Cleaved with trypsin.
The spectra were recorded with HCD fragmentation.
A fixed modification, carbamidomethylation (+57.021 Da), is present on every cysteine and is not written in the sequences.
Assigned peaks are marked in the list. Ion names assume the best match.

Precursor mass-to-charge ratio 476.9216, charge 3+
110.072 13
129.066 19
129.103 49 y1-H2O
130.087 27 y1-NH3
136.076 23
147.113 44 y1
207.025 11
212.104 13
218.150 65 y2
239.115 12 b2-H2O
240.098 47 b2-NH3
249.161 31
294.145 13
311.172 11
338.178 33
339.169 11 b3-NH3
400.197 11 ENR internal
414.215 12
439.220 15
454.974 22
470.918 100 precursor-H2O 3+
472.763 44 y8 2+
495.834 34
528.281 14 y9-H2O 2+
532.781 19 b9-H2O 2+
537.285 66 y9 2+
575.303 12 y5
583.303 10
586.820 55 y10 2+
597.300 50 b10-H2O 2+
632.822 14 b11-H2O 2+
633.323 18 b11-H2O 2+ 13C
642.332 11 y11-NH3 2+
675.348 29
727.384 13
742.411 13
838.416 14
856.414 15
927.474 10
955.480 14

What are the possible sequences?
1. QQVENRVVEEAK	confident, 99%
Further peaks fit a co-eluting peptide: LYHVYEK/2 at m/z 476.25, with b3 414.215, y3 439.220, y5 675.348, y6 838.416